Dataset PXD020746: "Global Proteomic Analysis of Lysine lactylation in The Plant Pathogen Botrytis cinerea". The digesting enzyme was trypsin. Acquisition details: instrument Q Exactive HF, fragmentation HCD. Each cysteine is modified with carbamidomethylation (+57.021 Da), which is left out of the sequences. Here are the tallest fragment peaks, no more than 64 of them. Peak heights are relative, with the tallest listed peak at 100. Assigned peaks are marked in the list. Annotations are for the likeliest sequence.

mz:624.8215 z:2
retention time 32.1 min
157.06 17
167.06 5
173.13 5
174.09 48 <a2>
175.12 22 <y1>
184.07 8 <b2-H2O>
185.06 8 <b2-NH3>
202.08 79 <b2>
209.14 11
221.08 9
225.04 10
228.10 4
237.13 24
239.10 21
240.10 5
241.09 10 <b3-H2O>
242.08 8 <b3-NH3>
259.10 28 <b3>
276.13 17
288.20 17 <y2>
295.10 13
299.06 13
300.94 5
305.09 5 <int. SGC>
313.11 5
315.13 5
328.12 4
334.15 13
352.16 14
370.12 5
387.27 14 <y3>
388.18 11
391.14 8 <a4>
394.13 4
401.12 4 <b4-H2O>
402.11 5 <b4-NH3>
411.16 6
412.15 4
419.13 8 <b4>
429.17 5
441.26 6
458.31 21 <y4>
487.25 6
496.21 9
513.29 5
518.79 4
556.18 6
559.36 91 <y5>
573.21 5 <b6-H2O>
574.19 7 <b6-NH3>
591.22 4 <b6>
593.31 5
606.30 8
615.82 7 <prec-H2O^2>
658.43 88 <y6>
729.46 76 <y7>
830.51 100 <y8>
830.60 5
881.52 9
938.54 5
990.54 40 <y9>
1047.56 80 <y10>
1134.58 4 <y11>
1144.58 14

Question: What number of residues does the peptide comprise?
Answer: Residues: 12.

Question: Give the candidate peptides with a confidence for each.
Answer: {"NSGCTAVTAVLR": "99%"}

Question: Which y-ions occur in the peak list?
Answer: y1, y2, y3, y4, y5, y6, y7, y8, y9, y10 and y11.

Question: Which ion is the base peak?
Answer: The peak at m/z 830.51 comes from y8, that is, the last 8 residues (TAVTAVLR), charge 1+.

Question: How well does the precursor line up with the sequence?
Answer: Calculated m/z: 624.8219; error: -0.6 ppm.